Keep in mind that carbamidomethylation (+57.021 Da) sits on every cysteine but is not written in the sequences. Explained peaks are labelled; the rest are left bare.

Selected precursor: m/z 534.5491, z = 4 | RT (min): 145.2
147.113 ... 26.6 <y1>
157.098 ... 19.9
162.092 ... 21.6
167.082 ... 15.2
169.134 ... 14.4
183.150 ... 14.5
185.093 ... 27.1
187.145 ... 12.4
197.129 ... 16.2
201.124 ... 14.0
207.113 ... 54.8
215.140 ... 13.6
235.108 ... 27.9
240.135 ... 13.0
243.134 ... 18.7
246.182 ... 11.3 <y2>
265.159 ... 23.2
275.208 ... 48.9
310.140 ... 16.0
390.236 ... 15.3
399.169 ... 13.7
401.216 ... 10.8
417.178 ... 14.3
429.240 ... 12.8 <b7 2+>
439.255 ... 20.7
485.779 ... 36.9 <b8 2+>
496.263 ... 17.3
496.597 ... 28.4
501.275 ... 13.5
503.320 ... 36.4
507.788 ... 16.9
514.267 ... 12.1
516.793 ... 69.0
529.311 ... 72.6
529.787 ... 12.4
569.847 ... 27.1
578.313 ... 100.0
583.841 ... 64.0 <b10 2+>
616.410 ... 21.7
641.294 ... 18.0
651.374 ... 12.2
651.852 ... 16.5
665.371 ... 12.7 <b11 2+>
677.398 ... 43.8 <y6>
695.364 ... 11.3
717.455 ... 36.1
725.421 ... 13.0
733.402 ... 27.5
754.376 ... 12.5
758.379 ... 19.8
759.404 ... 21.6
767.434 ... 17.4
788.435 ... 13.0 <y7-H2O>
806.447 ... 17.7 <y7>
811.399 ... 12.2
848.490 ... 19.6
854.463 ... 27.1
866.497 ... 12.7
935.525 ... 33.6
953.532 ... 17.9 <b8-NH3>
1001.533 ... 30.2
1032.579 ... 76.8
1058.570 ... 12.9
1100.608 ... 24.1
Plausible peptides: {"KVDQMVRLPVYEGNFIVK": 0.90}
Elemental formula: C98H159N25O26S; Precursor error: +3.0 ppm; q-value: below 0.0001; Source protein: Lysosomal alpha-mannosidase (Man2b1, O09159); Protein positions: 521-538; Protein's organism: Mus musculus; Measured neutral mass: 2134.167 Da; Order not shown by the fragments: K1-R7, P9-V10, G13-I16
Probable second peptide in the scan: IPSFPPDLGFPERK, charge 3, m/z 533.96; its peaks: 529.311 (y4), 733.402 (y6), 754.376 (b7), 1058.570 (y9)

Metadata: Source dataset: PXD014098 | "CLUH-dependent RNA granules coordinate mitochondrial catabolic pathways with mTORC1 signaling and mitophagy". Source organism: Mus musculus. Recorded for this sample: material: primary hepatocytes; genotype: liver-specific Cluh knockout. The proteins underwent trypsin digestion. MS/MS on Q Exactive, fragmentation by HCD.